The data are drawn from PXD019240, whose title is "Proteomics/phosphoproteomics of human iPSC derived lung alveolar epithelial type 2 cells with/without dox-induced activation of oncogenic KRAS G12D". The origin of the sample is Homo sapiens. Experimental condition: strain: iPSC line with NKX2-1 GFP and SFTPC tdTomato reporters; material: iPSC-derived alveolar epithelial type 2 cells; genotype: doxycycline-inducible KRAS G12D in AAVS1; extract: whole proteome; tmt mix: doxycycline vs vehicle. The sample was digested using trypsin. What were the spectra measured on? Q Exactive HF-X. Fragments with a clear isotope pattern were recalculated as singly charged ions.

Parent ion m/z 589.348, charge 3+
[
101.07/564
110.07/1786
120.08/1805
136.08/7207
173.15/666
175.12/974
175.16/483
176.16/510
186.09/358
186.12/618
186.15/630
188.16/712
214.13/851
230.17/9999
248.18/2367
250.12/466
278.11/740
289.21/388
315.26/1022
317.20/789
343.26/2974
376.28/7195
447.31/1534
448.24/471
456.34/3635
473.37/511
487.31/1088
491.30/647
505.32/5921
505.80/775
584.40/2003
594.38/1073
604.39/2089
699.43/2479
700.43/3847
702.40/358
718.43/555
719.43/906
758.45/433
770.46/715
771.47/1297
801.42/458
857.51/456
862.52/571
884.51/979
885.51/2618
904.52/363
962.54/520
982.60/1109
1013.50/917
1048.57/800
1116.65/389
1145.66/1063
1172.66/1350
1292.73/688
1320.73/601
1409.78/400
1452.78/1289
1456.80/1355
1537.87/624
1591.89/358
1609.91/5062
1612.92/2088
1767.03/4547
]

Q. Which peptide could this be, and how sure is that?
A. [TMT6plex]-SMK[TMT6plex]GFYFAK[TMT6plex]
Chance of being right: 99%

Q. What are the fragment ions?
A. 120.08 [Imm-F] | 136.08 [Imm-Y] | 230.17 [intact tag] | 289.21 [a1] | 317.20 [b1] | 376.28 [y1] | 447.31 [y2] | 448.24 [b2] | 594.38 [y3] | 862.52 [b4] | 904.52 [y5] | 1172.66 [b6]

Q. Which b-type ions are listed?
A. b1, b2, b4 and b6.

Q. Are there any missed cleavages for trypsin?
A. 1: after K3.

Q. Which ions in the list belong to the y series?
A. y1, y2, y3 and y5.

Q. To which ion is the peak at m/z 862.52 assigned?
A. Assignment for m/z 862.52: b4, i.e. the first 4 residues (SMKG), charge 1+.